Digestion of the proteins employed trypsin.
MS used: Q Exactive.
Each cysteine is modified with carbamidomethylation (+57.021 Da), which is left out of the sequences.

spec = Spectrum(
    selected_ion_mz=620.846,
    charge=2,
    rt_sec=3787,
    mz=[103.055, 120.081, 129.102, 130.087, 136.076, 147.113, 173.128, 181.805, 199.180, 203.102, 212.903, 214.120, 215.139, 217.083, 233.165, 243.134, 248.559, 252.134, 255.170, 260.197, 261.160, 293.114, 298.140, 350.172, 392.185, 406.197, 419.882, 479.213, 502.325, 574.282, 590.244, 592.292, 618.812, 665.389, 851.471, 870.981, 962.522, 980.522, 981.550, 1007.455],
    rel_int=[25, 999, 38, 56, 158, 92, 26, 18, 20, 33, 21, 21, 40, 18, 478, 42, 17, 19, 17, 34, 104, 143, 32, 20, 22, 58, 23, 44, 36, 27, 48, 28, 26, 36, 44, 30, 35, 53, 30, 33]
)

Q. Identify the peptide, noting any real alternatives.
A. FLESVYELIK (prob. 0.99)

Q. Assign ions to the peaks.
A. 120.081 (F immonium), 233.165 (a2), 136.076 (Y immonium), 293.114 (int. YE), 261.160 (b2), 147.113 (y1), 406.197 (int. YEL), 130.087 (y1-NH3), 980.522 (y8), 479.213 (int. ESVY), 243.134 (int. LE), 215.139 (int. LE-CO), 129.102 (y1-H2O), 502.325 (y4), 665.389 (y5), 962.522 (y8-H2O), 260.197 (y2), 392.185 (int. VYE), 350.172 (int. SVY), 217.083 (int. ES)

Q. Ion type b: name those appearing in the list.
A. b2.

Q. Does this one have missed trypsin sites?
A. Count: 0.